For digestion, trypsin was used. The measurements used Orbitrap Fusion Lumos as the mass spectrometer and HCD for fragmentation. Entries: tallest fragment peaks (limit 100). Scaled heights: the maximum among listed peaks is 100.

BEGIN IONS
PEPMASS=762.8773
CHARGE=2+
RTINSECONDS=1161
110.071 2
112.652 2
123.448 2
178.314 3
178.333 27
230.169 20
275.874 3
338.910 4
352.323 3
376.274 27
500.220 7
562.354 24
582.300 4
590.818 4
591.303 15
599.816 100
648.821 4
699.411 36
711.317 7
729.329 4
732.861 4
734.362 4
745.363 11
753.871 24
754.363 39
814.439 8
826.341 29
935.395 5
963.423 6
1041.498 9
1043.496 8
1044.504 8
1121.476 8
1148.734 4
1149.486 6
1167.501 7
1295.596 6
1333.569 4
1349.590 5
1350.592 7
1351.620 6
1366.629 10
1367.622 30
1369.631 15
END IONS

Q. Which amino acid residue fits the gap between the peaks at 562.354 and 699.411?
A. The gap equals 137.057 and corresponds to histidine (H), which has a residue mass of 137.059.

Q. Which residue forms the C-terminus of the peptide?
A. That is lysine (K).

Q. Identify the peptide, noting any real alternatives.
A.
  GPGDGGNRDHWK(+229.16) (prob. 0.99)

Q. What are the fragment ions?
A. {"imm(H)": 110.071, "whole tag": 230.169, "y1": 376.274, "y2": 562.354, "y8-NH3++": 591.303, "y8++": 599.816, "y9-NH3++": 648.821, "y3": 699.411, "b8": 711.317, "y11++": 734.362, "p-H2O++": 753.871, "p-NH3++": 754.363, "y4": 814.439, "b9": 826.341, "b11": 1149.486}

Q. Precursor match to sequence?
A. Using the theoretical m/z of 762.8789, one obtains an error of -2.1 ppm.

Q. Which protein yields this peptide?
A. Eukaryotic translation initiation factor 4B (EIF4B, P23588), residues 546 to 557.

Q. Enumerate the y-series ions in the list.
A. y1, y2, y3, y4, y8 and y11.

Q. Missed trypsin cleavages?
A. Cleavage did not occur after R8; the total is 1.